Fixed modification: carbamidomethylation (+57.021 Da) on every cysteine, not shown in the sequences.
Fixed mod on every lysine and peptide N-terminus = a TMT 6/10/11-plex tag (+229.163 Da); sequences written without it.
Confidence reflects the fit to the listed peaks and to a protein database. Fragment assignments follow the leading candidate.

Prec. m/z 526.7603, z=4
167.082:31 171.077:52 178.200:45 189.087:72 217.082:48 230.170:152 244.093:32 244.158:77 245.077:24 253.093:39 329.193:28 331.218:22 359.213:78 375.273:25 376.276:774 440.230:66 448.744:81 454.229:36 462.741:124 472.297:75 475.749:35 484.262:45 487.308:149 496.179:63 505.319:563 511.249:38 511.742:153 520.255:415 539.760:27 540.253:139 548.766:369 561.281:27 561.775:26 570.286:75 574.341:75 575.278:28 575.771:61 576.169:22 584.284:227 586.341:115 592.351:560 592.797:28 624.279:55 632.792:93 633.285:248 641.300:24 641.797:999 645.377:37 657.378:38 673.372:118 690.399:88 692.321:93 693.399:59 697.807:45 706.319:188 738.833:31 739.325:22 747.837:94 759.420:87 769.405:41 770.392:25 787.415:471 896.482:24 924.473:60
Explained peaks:
y1 376.276
y2 505.319
y3 592.351
y4 693.399
b1 359.213
b2 472.297
b3 586.341
b4 673.372
b5 787.415
b6 924.473
b6++ 462.741
b7++ 520.255
b8++ 548.766
b9++ 584.284
b10++ 641.797
b11++ 706.319
y2-H2O 487.308
y2-H2O++ 244.158
y3-H2O 574.341
b5-H2O 769.405
b5-NH3 770.392
b6-NH3++ 454.229
b7-H2O++ 511.249
b7-NH3++ 511.742
b8-H2O++ 539.760
b8-NH3++ 540.253
b9-H2O++ 575.278
b9-NH3++ 575.771
b10-H2O++ 632.792
b10-NH3++ 633.285
b11-NH3++ 697.807
b12-H2O++ 747.837
a1 331.218
a4 645.377
a5 759.420
a6 896.482
TS-H2O internal 171.077
TS internal 189.087
SE internal 217.082
DGA internal 244.093
DE internal 245.077
HD internal 253.093
tag ion 230.170
Best match: ELNSNHDGADETSEK
Est. probability: 0.99
Modified residues: only the fixed ones
Theoretical neutral mass: 2103.0122 Da
Mass error: -0.1 ppm
Matched intensity: 88%
Cleavages seen: 14 of 14
Species: Mus musculus
Order taken from the database: none

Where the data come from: Source species: Mus musculus. Conditions of this sample: run type: fraction series; material: liver; genotype: Hlcs floxed; time: 24 h fasted; tmt mix: eGFP-injected control and iCre-injected Hlcs liver knockout; fraction: 7. The proteins were cleaved with trypsin. Fragmentation was carried out by HCD, with Orbitrap Fusion Lumos as the instrument.